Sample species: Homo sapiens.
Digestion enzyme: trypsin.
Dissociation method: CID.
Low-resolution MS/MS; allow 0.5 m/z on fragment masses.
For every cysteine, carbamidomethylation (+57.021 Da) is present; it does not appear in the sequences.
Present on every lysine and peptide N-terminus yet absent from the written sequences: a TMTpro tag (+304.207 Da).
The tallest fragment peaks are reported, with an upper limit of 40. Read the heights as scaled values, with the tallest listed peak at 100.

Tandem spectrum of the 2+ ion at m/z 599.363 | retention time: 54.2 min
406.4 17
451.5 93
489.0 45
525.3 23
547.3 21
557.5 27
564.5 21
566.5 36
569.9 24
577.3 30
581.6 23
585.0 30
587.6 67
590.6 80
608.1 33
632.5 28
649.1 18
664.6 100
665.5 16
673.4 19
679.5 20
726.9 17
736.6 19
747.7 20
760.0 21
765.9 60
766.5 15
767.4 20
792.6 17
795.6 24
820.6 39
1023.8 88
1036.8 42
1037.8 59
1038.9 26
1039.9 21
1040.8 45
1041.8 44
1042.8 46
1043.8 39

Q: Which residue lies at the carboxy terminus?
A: Arginine [R].

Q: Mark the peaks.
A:
mz,ion
566.5,y4
679.5,y5 +I
792.6,y6 +I
406.4,b1 +T
632.5,b3 +II
795.6,b4 +Y
1023.8,b6 +LD
590.6,prec-H2O^2+

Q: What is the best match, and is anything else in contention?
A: TIIYLDR
ID confidence: 0.98